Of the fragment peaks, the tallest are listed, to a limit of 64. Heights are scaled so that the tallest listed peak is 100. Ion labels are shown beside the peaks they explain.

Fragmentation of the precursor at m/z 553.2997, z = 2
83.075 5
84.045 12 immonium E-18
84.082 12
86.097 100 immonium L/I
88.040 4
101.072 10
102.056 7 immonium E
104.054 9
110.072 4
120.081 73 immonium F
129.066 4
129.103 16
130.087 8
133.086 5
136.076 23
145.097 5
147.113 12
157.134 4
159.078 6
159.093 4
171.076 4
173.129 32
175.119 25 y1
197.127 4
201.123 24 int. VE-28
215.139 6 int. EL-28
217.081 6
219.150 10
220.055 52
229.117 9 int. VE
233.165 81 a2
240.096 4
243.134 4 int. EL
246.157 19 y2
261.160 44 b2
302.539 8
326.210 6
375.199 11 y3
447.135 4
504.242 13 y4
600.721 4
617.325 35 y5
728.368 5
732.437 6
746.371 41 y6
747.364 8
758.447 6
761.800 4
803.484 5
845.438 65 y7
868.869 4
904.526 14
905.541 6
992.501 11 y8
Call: LFVELEEAR
Posterior probability: 99%
Modified residues: none; Formula: C50H80N12O16; Monoisotopic mass: 1104.5815 Da; Precursor mass error: +3.0 ppm; Explained intensity: 65%; Backbone bonds with an ion: 8 of 8; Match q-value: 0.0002; Protein's organism: Toxoplasma gondii; Neutral mass: 1104.585 Da; Stretches of unproven order: none

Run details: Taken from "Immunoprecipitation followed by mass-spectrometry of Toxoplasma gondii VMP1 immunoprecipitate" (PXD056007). The sample was taken from Toxoplasma gondii RH. Tachyzoites lysed in NP-40 buffer; anti-HA immunoprecipitation with protein A/G magnetic beads; short SDS-PAGE, in-gel trypsin digestion; LC-MS/MS on Q Exactive HF with HCD fragmentation. Conditions of this sample: strain: RH TIR1; material: tachyzoites grown in human foreskin fibroblasts; genotype: parental (RHTIR1); treatment: no auxin (IAA); time: 48 h post-infection; extract: anti-HA immunoprecipitate. The digesting enzyme was trypsin. The peptide ions were fragmented by HCD; the mass spectrometer was Q Exactive HF.